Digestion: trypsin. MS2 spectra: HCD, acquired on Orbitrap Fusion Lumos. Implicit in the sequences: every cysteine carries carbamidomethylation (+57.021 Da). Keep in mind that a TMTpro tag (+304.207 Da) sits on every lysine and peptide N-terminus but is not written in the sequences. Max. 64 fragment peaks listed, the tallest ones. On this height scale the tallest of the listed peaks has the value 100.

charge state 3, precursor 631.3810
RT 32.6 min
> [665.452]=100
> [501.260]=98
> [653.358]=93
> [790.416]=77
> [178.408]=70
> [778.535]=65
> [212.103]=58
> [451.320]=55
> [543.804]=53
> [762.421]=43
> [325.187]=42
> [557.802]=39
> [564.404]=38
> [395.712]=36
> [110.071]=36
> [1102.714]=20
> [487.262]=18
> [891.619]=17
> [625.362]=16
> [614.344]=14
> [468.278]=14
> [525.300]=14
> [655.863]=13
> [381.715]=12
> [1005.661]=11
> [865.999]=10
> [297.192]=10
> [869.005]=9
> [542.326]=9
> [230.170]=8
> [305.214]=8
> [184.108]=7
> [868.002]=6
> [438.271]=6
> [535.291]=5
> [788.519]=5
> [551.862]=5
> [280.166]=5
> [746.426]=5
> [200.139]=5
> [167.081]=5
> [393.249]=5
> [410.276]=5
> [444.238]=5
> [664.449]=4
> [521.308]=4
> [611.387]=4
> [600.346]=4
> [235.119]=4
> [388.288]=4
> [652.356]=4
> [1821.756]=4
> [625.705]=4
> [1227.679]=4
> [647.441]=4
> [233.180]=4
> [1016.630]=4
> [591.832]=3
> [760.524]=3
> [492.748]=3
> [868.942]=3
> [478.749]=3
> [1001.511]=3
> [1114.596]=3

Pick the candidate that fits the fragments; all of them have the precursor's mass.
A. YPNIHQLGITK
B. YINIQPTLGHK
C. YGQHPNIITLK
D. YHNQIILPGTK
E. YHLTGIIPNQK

Candidate C.

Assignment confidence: 99%
Assigned peaks:
ion	m/z
y3	665.452
b6(2+)	501.260
b3	653.358
b4	790.416
y4	778.535
internal-PN	212.103
y1	451.320
a4	762.421
internal-PNI	325.187
b7(2+)	557.802
y2	564.404
b4(2+)	395.712
immonium H	110.071
y7	1102.714
y5	891.619
a3	625.362
b8(2+)	614.344
b1	468.278
b2	525.300
b9-H2O(2+)	655.863
y6	1005.661
intact tag	305.214
internal-PN-CO	184.108
internal-PNII	438.271
y7(2+)	551.862
b5(2+)	444.238
y8-H2O(2+)	611.387
internal-HP	235.119
precursor-NH3(3+)	625.705
b8	1227.679
y3-H2O	647.441
y4-H2O	760.524
b6-NH3(2+)	492.748
b6	1001.511
b7	1114.596